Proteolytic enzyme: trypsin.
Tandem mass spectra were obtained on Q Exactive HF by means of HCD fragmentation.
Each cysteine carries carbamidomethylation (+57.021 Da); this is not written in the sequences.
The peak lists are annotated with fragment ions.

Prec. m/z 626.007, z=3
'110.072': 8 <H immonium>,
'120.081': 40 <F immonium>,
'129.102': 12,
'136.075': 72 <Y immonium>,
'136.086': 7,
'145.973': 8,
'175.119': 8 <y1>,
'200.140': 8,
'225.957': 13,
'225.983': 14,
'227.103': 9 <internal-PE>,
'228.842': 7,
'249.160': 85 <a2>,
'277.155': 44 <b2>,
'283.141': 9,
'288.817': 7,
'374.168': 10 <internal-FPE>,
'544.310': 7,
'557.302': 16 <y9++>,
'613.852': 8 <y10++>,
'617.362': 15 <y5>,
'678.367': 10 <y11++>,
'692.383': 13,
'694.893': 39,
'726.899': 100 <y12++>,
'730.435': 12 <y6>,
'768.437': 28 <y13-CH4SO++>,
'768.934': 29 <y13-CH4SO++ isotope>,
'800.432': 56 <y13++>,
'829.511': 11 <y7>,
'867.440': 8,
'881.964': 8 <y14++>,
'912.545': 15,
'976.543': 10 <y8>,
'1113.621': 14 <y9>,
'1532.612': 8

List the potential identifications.
LYFPELHM[Oxidation]VLLESLR, probability 0.99

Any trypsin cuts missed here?
No, none.

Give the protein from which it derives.
Exocyst complex component 8 (F2P81_024454, A0A6A4RZP2), residues 617 to 631; number of other genes with the same peptide: 2.

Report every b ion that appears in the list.
b2.